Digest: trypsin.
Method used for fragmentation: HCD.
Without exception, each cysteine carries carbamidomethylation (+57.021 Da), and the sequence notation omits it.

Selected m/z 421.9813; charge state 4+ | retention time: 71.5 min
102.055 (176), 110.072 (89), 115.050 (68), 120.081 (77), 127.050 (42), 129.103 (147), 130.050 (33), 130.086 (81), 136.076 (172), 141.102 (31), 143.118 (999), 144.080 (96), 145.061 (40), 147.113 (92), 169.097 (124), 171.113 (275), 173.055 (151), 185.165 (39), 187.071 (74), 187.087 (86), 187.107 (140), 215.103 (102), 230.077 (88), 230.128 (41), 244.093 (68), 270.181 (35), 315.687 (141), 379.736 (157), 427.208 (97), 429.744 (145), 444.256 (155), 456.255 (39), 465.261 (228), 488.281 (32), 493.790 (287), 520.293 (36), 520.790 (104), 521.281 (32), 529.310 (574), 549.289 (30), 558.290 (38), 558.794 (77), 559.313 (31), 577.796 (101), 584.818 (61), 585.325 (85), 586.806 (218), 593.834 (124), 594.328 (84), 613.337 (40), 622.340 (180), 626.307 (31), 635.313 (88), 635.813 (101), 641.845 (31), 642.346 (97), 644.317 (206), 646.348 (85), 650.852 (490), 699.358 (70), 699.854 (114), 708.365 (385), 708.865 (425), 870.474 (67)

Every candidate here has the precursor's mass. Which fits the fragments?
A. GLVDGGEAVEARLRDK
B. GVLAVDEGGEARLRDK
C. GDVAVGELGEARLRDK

Candidate A. How many b and y ions match? 12 for A, 6 for B and 8 for C.

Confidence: confident
Fragment ions: y1 = 147.11 | y6^2+ = 379.74 | y7^2+ = 444.26 | y8^2+ = 493.79 | y9^2+ = 529.31 | y10^2+ = 593.83 | y11^2+ = 622.34 | y12^2+ = 650.85 | y13^2+ = 708.37 | b2 = 171.11 | b3 = 270.18 | b12^2+ = 577.80 | y1-18 = 129.10 | y1-17 = 130.09 | y7-17 = 870.47 | y9-17^2+ = 520.79 | y11-18^2+ = 613.34 | y12-18^2+ = 641.85 | y13-18^2+ = 699.36 | y13-17^2+ = 699.85 | a2 = 143.12 | internal GG = 115.05 | internal DG-28 = 145.06 | internal DG = 173.06 | internal GE = 187.07 | internal VD-28 = 187.11 | internal VD = 215.10 | internal DGG = 230.08 | internal GGE = 244.09 | internal VEAR = 456.26 | imm E = 102.06 | y13^2+ M+1 = 708.87